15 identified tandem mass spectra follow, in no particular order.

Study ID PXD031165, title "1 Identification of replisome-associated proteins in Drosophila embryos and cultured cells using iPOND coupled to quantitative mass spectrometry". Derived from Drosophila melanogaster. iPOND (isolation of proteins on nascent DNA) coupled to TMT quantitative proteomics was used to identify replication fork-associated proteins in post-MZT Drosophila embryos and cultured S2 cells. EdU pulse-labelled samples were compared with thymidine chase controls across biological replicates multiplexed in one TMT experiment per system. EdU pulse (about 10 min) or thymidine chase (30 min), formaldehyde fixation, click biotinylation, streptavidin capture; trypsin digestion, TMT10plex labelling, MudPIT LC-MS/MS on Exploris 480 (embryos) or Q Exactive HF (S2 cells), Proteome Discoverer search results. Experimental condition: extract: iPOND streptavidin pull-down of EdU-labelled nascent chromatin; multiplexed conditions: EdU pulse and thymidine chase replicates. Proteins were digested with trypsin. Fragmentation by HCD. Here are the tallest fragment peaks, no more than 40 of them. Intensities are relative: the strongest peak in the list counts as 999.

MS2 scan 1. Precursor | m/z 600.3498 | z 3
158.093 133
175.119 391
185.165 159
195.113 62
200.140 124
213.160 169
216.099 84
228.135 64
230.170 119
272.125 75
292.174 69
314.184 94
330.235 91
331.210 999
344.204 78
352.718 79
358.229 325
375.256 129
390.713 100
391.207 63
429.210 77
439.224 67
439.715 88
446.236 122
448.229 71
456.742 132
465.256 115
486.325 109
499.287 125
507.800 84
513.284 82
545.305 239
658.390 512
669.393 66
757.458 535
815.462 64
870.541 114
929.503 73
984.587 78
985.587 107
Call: QK(tmt)NSQNIVLVDGVR, 0.99
Calculated monoisotopic mass: 1798.0264 Da
Precursor error: +0.7 ppm
Explained intensity: 78%
Protein: acetyl-CoA C-acyltransferase (Mtpbeta, O77466)
Residues: 38-51
Peak assignments:
158.093 133 y(1)-17
175.119 391 y(1)
185.165 159 internal-IV-28
195.113 62 ?
200.140 124 internal-NI-28
213.160 169 internal-IV
216.099 84 internal-SQ
228.135 64 internal-NI
230.170 119 intact tag
272.125 75 internal-VDG
292.174 69 b(3)-17^2+
314.184 94 y(3)-17
330.235 91 ?
331.210 999 y(3)
344.204 78 b(4)^2+
352.718 79 ?
358.229 325 ?
375.256 129 ?
390.713 100 ?
391.207 63 ?
429.210 77 y(4)-17
439.224 67 ?
439.715 88 ?
446.236 122 y(4)
448.229 71 ?
456.742 132 b(6)-17^2+
465.256 115 b(6)^2+
486.325 109 b(2)
499.287 125 ?
507.800 84 ?
513.284 82 b(7)-17^2+
545.305 239 y(5)
658.390 512 y(6)
669.393 66 b(4)-18
757.458 535 y(7)
815.462 64 b(5)
870.541 114 y(8)
929.503 73 b(6)
984.587 78 y(9)
985.587 107 ?

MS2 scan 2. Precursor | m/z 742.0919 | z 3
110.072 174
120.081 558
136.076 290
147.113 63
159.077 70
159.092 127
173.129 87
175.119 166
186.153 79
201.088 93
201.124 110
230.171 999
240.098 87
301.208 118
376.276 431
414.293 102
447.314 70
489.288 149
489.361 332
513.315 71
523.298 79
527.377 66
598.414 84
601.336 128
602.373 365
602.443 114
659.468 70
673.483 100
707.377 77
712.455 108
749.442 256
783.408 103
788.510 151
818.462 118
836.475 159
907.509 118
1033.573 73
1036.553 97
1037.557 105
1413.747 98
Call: (tmt)-SATIFSAEQATVDAILK(tmt) with an M+1 precursor, 0.98
Calculated monoisotopic mass: 2222.2564 Da
Explained intensity: 66%
Protein: N-acetyltransferase eco (eco, Q9VS50)
Residues: 636-652
Peak assignments:
110.072 174 ?
120.081 558 immonium F
136.076 290 ?
147.113 63 ?
159.077 70 internal-SA
159.092 127 ?
173.129 87 internal-TV-28
175.119 166 ?
186.153 79 ?
201.088 93 internal-AE
201.124 110 internal-TV
230.171 999 intact tag
240.098 87 ?
301.208 118 ?
376.276 431 y(1)
414.293 102 ?
447.314 70 ?
489.288 149 b(3)
489.361 332 y(2)
513.315 71 ?
523.298 79 ?
527.377 66 ?
598.414 84 ?
601.336 128 ?
602.373 365 b(4)
602.443 114 y(3)
659.468 70 ?
673.483 100 y(4)
707.377 77 ?
712.455 108 ?
749.442 256 b(5)
783.408 103 ?
788.510 151 y(5)
818.462 118 b(6)-18
836.475 159 b(6)
907.509 118 b(7)
1033.573 73 ?
1036.553 97 b(8)
1037.557 105 b(8) isotope
1413.747 98 ?

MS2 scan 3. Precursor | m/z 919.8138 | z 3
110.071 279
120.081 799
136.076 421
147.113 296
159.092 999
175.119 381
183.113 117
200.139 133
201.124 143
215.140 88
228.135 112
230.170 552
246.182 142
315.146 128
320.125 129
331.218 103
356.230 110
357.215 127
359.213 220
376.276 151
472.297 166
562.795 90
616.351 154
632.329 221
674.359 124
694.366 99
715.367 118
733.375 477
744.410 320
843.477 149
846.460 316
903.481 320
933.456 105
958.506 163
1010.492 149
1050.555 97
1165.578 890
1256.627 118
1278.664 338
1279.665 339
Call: (tmt)-GETVQVDTTNILFVASGAYTGLDR with an M+1 precursor, 0.90
Calculated monoisotopic mass: 2755.4231 Da
Explained intensity: 31%
Protein: Caseinolytic protease chaperone subunit, isoform C (ClpX, A0A0B4LID7)
Residues: 447-470
Peak assignments:
110.071 279 ?
120.081 799 immonium F
136.076 421 immonium Y
147.113 296 ?
159.092 999 ?
175.119 381 y(1)
183.113 117 ?
200.139 133 ?
201.124 143 ?
215.140 88 ?
228.135 112 ?
230.170 552 intact tag
246.182 142 ?
315.146 128 ?
320.125 129 ?
331.218 103 ?
356.230 110 ?
357.215 127 ?
359.213 220 ?
376.276 151 ?
472.297 166 ?
562.795 90 ?
616.351 154 b(4)
632.329 221 ?
674.359 124 ?
694.366 99 ?
715.367 118 ?
733.375 477 ?
744.410 320 b(5)
843.477 149 b(6)
846.460 316 ?
903.481 320 ?
933.456 105 ?
958.506 163 b(7)
1010.492 149 y(10)
1050.555 97 ?
1165.578 890 ?
1256.627 118 y(12)
1278.664 338 ?
1279.665 339 ?

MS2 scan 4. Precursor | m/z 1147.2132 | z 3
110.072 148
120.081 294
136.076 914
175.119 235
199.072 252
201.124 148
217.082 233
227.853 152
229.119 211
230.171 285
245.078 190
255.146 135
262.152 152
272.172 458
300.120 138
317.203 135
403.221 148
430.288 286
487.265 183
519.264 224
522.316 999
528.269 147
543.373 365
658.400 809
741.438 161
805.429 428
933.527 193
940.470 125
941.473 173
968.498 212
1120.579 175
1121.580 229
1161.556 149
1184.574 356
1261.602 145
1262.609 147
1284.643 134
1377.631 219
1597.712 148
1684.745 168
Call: (tmt)-SLIDM(ox)YSEVLDELSGYDTGYTMADHLPR with an M+3 precursor, 0.90
Calculated monoisotopic mass: 3435.6053 Da
Explained intensity: 76%
Peak assignments:
110.072 148 immonium H
120.081 294 ?
136.076 914 immonium Y
175.119 235 y(1)
199.072 252 internal-SE-18
201.124 148 internal-LS
217.082 233 internal-SE
227.853 152 ?
229.119 211 internal-ID
230.171 285 intact tag
245.078 190 internal-DE
255.146 135 y(2)-17
262.152 152 ?
272.172 458 y(2)
300.120 138 ?
317.203 135 b(1)
403.221 148 ?
430.288 286 b(2)
487.265 183 ?
519.264 224 ?
522.316 999 y(4)
528.269 147 ?
543.373 365 b(3)
658.400 809 b(4)
741.438 161 b(5)-64
805.429 428 b(5)
933.527 193 ?
940.470 125 y(8)
941.473 173 y(8) isotope
968.498 212 b(6)
1120.579 175 b(8)-64
1121.580 229 b(8)-64 isotope
1161.556 149 ?
1184.574 356 b(8)
1261.602 145 y(11)
1262.609 147 y(11) isotope
1284.643 134 ?
1377.631 219 ?
1597.712 148 ?
1684.745 168 ?

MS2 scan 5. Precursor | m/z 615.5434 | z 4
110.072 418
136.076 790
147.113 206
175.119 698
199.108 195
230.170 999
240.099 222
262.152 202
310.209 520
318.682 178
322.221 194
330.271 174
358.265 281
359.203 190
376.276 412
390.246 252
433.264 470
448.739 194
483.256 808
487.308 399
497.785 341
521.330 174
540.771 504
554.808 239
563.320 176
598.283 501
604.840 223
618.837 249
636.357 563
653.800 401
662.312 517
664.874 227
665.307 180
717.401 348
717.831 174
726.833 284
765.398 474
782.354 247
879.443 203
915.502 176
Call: K(tmt)YDENQEQDDAC(cam)DK(tmt)SR, 0.99
Calculated monoisotopic mass: 2458.1436 Da
Precursor error: +0.4 ppm
Explained intensity: 60%
Protein: Kinesin light chain (Klc, P46824)
Residues: 131-146
Peak assignments:
110.072 418 ?
136.076 790 immonium Y
147.113 206 ?
175.119 698 y(1)
199.108 195 ?
230.170 999 intact tag
240.099 222 ?
262.152 202 y(2)
310.209 520 y(3)^2+
318.682 178 b(3)^2+
322.221 194 ?
330.271 174 a(1)
358.265 281 ?
359.203 190 ?
376.276 412 ?
390.246 252 ?
433.264 470 ?
448.739 194 ?
483.256 808 y(6)^2+
487.308 399 ?
497.785 341 ?
521.330 174 b(2)
540.771 504 y(7)^2+
554.808 239 ?
563.320 176 ?
598.283 501 y(8)^2+
604.840 223 ?
618.837 249 ?
636.357 563 b(3)
653.800 401 y(9)-17^2+
662.312 517 y(9)^2+
664.874 227 ?
665.307 180 ?
717.401 348 ?
717.831 174 y(10)-18^2+
726.833 284 y(10)^2+
765.398 474 b(4)
782.354 247 y(11)-17^2+
879.443 203 b(5)
915.502 176 ?

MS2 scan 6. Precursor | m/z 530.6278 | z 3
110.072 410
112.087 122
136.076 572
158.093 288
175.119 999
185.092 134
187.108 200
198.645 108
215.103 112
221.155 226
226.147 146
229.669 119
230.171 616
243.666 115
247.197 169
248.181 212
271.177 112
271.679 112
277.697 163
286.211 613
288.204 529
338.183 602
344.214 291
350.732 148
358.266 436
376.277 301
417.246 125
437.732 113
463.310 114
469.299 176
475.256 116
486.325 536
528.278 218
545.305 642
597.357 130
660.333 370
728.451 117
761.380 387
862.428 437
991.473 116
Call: (tmt)-KQLETTDQELR, 0.98
Calculated monoisotopic mass: 1588.8623 Da
Precursor error: -0.5 ppm
Explained intensity: 55%
Protein: LD40944p (anon-WO0140519.201, Q7K4G8)
Residues: 301-311
Peak assignments:
110.072 410 ?
112.087 122 immonium R-17
136.076 572 ?
158.093 288 y(1)-17
175.119 999 y(1)
185.092 134 ?
187.108 200 ?
198.645 108 ?
215.103 112 ?
221.155 226 ?
226.147 146 ?
229.669 119 ?
230.171 616 intact tag
243.666 115 b(2)^2+
247.197 169 ?
248.181 212 ?
271.177 112 y(2)-17
271.679 112 ?
277.697 163 ?
286.211 613 ?
288.204 529 y(2)
338.183 602 ?
344.214 291 ?
350.732 148 ?
358.266 436 b(1)
376.277 301 ?
417.246 125 y(3)
437.732 113 ?
463.310 114 ?
469.299 176 b(2)-17
475.256 116 ?
486.325 536 b(2)
528.278 218 y(4)-17
545.305 642 y(4)
597.357 130 ?
660.333 370 y(5)
728.451 117 b(4)
761.380 387 y(6)
862.428 437 y(7)
991.473 116 y(8)

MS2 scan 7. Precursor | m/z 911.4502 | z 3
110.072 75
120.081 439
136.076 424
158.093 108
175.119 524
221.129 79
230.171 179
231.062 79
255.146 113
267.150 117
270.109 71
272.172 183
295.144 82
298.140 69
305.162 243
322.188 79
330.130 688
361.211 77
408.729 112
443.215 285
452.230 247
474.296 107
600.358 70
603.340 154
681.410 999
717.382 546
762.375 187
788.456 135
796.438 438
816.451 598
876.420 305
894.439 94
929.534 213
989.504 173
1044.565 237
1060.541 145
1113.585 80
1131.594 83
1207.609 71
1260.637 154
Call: (tmt)-MLENVIDSEYTFAINGSSASTPR with an M+1 precursor, 0.99
Calculated monoisotopic mass: 2730.3374 Da
Explained intensity: 58%
Protein: Zinc finger protein indra (indra, Q8IRH5)
Residues: 388-410
Peak assignments:
110.072 75 ?
120.081 439 immonium F
136.076 424 immonium Y
158.093 108 y(1)-17
175.119 524 y(1)
221.129 79 ?
230.171 179 intact tag
231.062 79 ?
255.146 113 y(2)-17
267.150 117 ?
270.109 71 ?
272.172 183 y(2)
295.144 82 ?
298.140 69 ?
305.162 243 ?
322.188 79 ?
330.130 688 ?
361.211 77 b(1)
408.729 112 ?
443.215 285 ?
452.230 247 ?
474.296 107 b(2)
600.358 70 ?
603.340 154 b(3)
681.410 999 ?
717.382 546 b(4)
762.375 187 y(8)
788.456 135 a(5)
796.438 438 ?
816.451 598 b(5)
876.420 305 y(9)
894.439 94 ?
929.534 213 b(6)
989.504 173 y(10)
1044.565 237 b(7)
1060.541 145 y(11)
1113.585 80 b(8)-18
1131.594 83 b(8)
1207.609 71 y(12)
1260.637 154 b(9)

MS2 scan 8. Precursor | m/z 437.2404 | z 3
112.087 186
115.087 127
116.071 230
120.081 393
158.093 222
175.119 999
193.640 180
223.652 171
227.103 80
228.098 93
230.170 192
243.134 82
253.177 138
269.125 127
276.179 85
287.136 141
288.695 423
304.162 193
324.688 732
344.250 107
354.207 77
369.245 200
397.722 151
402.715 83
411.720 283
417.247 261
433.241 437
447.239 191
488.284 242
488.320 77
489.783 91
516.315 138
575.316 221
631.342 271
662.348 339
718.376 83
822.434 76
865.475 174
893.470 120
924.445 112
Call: (tmt)-RFDSSALER, 0.99
Calculated monoisotopic mass: 1308.6989 Da
Precursor error: +0.4 ppm
Explained intensity: 69%
Protein: ATPase family AAA domain-containing protein 3A homolog (bor, Q9VEX6)
Residues: 55-63
Cleavage: one end was not made by the enzyme
Peak assignments:
112.087 186 immonium R-17
115.087 127 ?
116.071 230 ?
120.081 393 immonium F
158.093 222 y(1)-17
175.119 999 y(1)
193.640 180 b(1)^2+
223.652 171 ?
227.103 80 ?
228.098 93 ?
230.170 192 intact tag
243.134 82 internal-LE
253.177 138 ?
269.125 127 ?
276.179 85 ?
287.136 141 y(2)-17
288.695 423 ?
304.162 193 y(2)
324.688 732 b(3)^2+
344.250 107 ?
354.207 77 ?
369.245 200 ?
397.722 151 ?
402.715 83 b(5)-18^2+
411.720 283 b(5)^2+
417.247 261 y(3)
433.241 437 ?
447.239 191 b(6)^2+
488.284 242 y(4)
488.320 77 ?
489.783 91 ?
516.315 138 b(2)-17
575.316 221 y(5)
631.342 271 b(3)-17
662.348 339 y(6)
718.376 83 b(4)-17
822.434 76 b(5)
865.475 174 a(6)
893.470 120 b(6)
924.445 112 y(8)

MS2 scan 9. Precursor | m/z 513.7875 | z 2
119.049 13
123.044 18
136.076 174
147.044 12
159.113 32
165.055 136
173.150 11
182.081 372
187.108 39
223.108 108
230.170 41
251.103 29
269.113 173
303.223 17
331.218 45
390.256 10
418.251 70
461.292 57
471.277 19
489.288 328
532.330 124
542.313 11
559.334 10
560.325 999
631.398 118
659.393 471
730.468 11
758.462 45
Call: (tmt)-TSAAVVSY, 0.99
Calculated monoisotopic mass: 1025.5596 Da
Precursor error: +0.8 ppm
Explained intensity: 91%
Protein: Hypoxia up-regulated protein 1 (Grp170, O46067)
Residues: 225-232
Cleavage: one end was not made by the enzyme
Peak assignments:
119.049 13 ?
123.044 18 ?
136.076 174 immonium Y
147.044 12 ?
159.113 32 internal-VS-28
165.055 136 ?
173.150 11 ?
182.081 372 y(1)
187.108 39 internal-VS
223.108 108 ?
230.170 41 intact tag
251.103 29 y(2)-18
269.113 173 y(2)
303.223 17 a(1)
331.218 45 b(1)
390.256 10 a(2)
418.251 70 b(2)
461.292 57 a(3)
471.277 19 b(3)-18
489.288 328 b(3)
532.330 124 a(4)
542.313 11 b(4)-18
559.334 10 ?
560.325 999 b(4)
631.398 118 a(5)
659.393 471 b(5)
730.468 11 a(6)
758.462 45 b(6)

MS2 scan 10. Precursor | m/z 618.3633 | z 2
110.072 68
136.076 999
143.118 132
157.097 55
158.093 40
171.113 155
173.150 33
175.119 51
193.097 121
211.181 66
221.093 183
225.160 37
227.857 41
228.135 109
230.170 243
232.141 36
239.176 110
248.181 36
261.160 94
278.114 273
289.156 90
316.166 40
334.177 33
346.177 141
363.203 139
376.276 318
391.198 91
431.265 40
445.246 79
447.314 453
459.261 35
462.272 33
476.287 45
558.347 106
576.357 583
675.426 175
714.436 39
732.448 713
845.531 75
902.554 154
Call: LGYGLGVEAK(tmt), 0.99
Calculated monoisotopic mass: 1234.7124 Da
Precursor error: -0.3 ppm
Explained intensity: 83%
Peak assignments:
110.072 68 ?
136.076 999 immonium Y
143.118 132 a(2)
157.097 55 internal-GV
158.093 40 ?
171.113 155 b(2)
173.150 33 ?
175.119 51 ?
193.097 121 internal-GY-28
211.181 66 ?
221.093 183 internal-GY
225.160 37 ?
227.857 41 ?
228.135 109 internal-GLG
230.170 243 intact tag
232.141 36 ?
239.176 110 ?
248.181 36 ?
261.160 94 ?
278.114 273 internal-GYG
289.156 90 ?
316.166 40 b(3)-18
334.177 33 b(3)
346.177 141 ?
363.203 139 a(4)
376.276 318 y(1)
391.198 91 b(4)
431.265 40 ?
445.246 79 ?
447.314 453 y(2)
459.261 35 ?
462.272 33 ?
476.287 45 ?
558.347 106 y(3)-18
576.357 583 y(3)
675.426 175 y(4)
714.436 39 y(5)-18
732.448 713 y(5)
845.531 75 y(6)
902.554 154 y(7)

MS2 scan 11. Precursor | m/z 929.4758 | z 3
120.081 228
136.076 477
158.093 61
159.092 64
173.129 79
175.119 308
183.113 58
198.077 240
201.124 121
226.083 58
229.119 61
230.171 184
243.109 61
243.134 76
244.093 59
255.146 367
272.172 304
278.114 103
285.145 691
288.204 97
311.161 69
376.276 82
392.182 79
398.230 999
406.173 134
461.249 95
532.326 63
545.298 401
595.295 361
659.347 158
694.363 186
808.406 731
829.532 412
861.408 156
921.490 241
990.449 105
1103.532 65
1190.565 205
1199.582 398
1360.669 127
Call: (tmt)-YSDVNLYDLLGISLESDQNEIR with an M+1 precursor, 0.99
Calculated monoisotopic mass: 2784.4021 Da
Explained intensity: 51%
Protein: DnaJ homolog subfamily C member 17 (Dmel\CG17187, Q9VGR0)
Residues: 6-27
Peak assignments:
120.081 228 ?
136.076 477 immonium Y
158.093 61 y(1)-17
159.092 64 ?
173.129 79 internal-IS-28
175.119 308 y(1)
183.113 58 internal-IS-18
198.077 240 ?
201.124 121 internal-IS
226.083 58 ?
229.119 61 internal-DL
230.171 184 intact tag
243.109 61 internal-QN
243.134 76 internal-LE
244.093 59 internal-DQ
255.146 367 ?
272.172 304 ?
278.114 103 ?
285.145 691 ?
288.204 97 y(2)
311.161 69 ?
376.276 82 ?
392.182 79 internal-LYD
398.230 999 ?
406.173 134 ?
461.249 95 ?
532.326 63 ?
545.298 401 ?
595.295 361 b(3)
659.347 158 y(5)
694.363 186 b(4)
808.406 731 b(5)
829.532 412 ?
861.408 156 y(7)
921.490 241 b(6)
990.449 105 y(8)
1103.532 65 y(9)
1190.565 205 y(10)
1199.582 398 b(8)
1360.669 127 y(12)

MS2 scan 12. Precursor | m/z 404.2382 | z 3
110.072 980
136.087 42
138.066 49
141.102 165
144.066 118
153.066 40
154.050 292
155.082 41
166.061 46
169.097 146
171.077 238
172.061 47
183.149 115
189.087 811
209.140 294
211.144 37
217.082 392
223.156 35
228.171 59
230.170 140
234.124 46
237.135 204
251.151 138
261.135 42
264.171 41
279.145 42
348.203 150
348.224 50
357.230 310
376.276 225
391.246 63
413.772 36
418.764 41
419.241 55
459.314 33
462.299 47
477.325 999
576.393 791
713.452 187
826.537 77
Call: SEAPLHVTK(tmt), 0.99
Calculated monoisotopic mass: 1209.6920 Da
Precursor error: +0.6 ppm
Explained intensity: 84%
Protein: Large ribosomal subunit protein uL24m (mRpL24, Q9VMY1)
Residues: 139-147
Peak assignments:
110.072 980 immonium H
136.087 42 ?
138.066 49 ?
141.102 165 internal-AP-28
144.066 118 ?
153.066 40 ?
154.050 292 ?
155.082 41 ?
166.061 46 ?
169.097 146 internal-AP
171.077 238 ?
172.061 47 ?
183.149 115 internal-PL-28
189.087 811 a(2)
209.140 294 internal-HV-28
211.144 37 internal-PL
217.082 392 b(2)
223.156 35 internal-LH-28
228.171 59 ?
230.170 140 intact tag
234.124 46 ?
237.135 204 internal-HV
251.151 138 internal-LH
261.135 42 ?
264.171 41 ?
279.145 42 ?
348.203 150 internal-PLH
348.224 50 y(4)-18^2+
357.230 310 y(4)^2+
376.276 225 y(1)
391.246 63 ?
413.772 36 y(5)^2+
418.764 41 ?
419.241 55 internal-APLH
459.314 33 y(2)-18
462.299 47 y(6)^2+
477.325 999 y(2)
576.393 791 y(3)
713.452 187 y(4)
826.537 77 y(5)

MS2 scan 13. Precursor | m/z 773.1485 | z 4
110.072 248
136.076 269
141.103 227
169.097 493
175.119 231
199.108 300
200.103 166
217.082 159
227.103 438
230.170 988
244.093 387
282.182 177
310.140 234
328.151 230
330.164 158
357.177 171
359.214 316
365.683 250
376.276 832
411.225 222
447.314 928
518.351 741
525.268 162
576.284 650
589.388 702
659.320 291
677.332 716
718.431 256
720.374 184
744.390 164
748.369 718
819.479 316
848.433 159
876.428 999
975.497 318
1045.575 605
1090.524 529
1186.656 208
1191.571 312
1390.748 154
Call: (tmt)-GSSDTAQVDTPAIENVSAAPETEAAAK(tmt) with an M+1 precursor, 0.99
Calculated monoisotopic mass: 3087.5614 Da
Explained intensity: 87%
Peak assignments:
110.072 248 ?
136.076 269 ?
141.103 227 internal-PA-28
169.097 493 internal-PA
175.119 231 ?
199.108 300 internal-TP
200.103 166 internal-AQ
217.082 159 internal-DT
227.103 438 internal-PE
230.170 988 intact tag
244.093 387 internal-EN
282.182 177 internal-PAI
310.140 234 internal-PET-18
328.151 230 internal-PET
330.164 158 ?
357.177 171 internal-IEN
359.214 316 ?
365.683 250 ?
376.276 832 y(1)
411.225 222 internal-PAIE
447.314 928 y(2)
518.351 741 y(3)
525.268 162 internal-PAIEN
576.284 650 b(4)
589.388 702 y(4)
659.320 291 b(5)-18
677.332 716 b(5)
718.431 256 y(5)
720.374 184 a(6)
744.390 164 ?
748.369 718 b(6)
819.479 316 y(6)
848.433 159 a(7)
876.428 999 b(7)
975.497 318 b(8)
1045.575 605 y(8)
1090.524 529 b(9)
1186.656 208 ?
1191.571 312 b(10)
1390.748 154 ?

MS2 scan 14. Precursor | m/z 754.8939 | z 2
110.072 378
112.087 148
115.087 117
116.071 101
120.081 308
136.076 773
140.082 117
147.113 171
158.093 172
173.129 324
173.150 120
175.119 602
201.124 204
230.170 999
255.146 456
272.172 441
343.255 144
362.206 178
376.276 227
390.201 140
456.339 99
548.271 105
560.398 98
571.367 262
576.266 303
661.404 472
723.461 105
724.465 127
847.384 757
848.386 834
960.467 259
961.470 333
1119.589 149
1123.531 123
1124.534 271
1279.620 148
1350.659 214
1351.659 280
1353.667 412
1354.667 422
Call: (tmt)-C(cam)GEVGDIYIPR with an M+1 precursor, 0.99
Calculated monoisotopic mass: 1506.7704 Da
Explained intensity: 62%
Peak assignments:
110.072 378 ?
112.087 148 immonium R-17
115.087 117 ?
116.071 101 ?
120.081 308 ?
136.076 773 immonium Y
140.082 117 ?
147.113 171 ?
158.093 172 y(1)-17
173.129 324 ?
173.150 120 ?
175.119 602 y(1)
201.124 204 ?
230.170 999 intact tag
255.146 456 y(2)-17
272.172 441 y(2)
343.255 144 ?
362.206 178 a(1)
376.276 227 ?
390.201 140 b(1)
456.339 99 ?
548.271 105 a(3)
560.398 98 ?
571.367 262 ?
576.266 303 b(3)
661.404 472 y(5)
723.461 105 ?
724.465 127 ?
847.384 757 b(6)
848.386 834 b(6) isotope
960.467 259 b(7)
961.470 333 b(7) isotope
1119.589 149 ?
1123.531 123 b(8)
1124.534 271 b(8) isotope
1279.620 148 ?
1350.659 214 ?
1351.659 280 ?
1353.667 412 ?
1354.667 422 ?

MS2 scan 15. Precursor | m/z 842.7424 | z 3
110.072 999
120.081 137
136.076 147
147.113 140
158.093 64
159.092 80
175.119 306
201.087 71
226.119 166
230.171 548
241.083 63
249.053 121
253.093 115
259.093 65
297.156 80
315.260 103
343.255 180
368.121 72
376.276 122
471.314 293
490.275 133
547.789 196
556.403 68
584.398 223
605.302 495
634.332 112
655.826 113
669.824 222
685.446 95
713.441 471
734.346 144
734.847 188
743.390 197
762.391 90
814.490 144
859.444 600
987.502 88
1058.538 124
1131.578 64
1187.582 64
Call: (tmt)-IQLEEHDDEEAQPQATTWR with an M+1 precursor, 0.99
Calculated monoisotopic mass: 2524.2033 Da
Explained intensity: 85%
Peak assignments:
110.072 999 immonium H
120.081 137 ?
136.076 147 ?
147.113 140 ?
158.093 64 y(1)-17
159.092 80 immonium W
175.119 306 y(1)
201.087 71 internal-EA
226.119 166 internal-QP
230.171 548 intact tag
241.083 63 internal-EE-18
249.053 121 ?
253.093 115 internal-HD
259.093 65 internal-EE
297.156 80 internal-AQP
315.260 103 a(1)
343.255 180 b(1)
368.121 72 internal-HDD
376.276 122 ?
471.314 293 b(2)
490.275 133 b(6)^2+
547.789 196 b(7)^2+
556.403 68 a(3)
584.398 223 b(3)
605.302 495 b(8)^2+
634.332 112 y(5)
655.826 113 ?
669.824 222 b(9)^2+
685.446 95 a(4)
713.441 471 b(4)
734.346 144 b(10)^2+
734.847 188 b(10)^2+ isotope
743.390 197 ?
762.391 90 y(6)
814.490 144 ?
859.444 600 y(7)
987.502 88 y(8)
1058.538 124 y(9)
1131.578 64 ?
1187.582 64 y(10)